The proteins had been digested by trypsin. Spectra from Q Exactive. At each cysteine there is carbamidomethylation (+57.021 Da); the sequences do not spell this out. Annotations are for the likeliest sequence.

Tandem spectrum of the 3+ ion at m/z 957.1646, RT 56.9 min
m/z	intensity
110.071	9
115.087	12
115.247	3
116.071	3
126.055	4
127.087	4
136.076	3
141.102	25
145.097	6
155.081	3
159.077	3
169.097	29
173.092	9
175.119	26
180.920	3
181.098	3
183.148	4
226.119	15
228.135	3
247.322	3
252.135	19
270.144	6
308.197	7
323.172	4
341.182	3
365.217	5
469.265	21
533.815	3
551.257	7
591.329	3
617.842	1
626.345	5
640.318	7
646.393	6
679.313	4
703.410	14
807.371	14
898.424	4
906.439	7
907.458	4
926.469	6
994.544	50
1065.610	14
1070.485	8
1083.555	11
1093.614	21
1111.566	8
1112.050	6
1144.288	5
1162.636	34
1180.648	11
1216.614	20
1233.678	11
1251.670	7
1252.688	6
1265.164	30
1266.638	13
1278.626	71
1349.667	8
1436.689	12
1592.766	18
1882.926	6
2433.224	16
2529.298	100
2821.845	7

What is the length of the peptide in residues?
28 residues.

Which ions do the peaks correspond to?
{"y1 +R": 175.119, "y4 +FND": 551.257, "y5 +Q": 679.313, "y6 +Q": 807.371, "y7 +V": 906.439, "y10 +PQF": 1278.626, "y11 +A": 1349.667, "y12 +S": 1436.689, "y14 +GV": 1592.766, "y21^2+": 1111.566, "y23^2+ +PI": 1216.614, "y24 +P": 2529.298, "y24^2+": 1265.164, "b2 +AT": 173.092, "b3 +P": 270.144, "b4 +A": 341.182, "b2-H2O": 155.081, "b3-H2O": 252.135, "b4-H2O": 323.172, "a2": 145.097, "int PA-CO": 141.102, "int SA": 159.077, "int PA": 169.097, "int PQ": 226.119, "int VQ": 228.135, "int PPI": 308.197, "int PPIG": 365.217, "H immonium": 110.071}

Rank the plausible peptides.
1. ATPAPPIGPALGPHGVSAPQFVQQFNDR, 0.98

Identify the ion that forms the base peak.
The signal at m/z 2529.298 is annotated y24: the last 24 residues (PPIGPALGPHGVSAPQFVQQFNDR), charge 1+.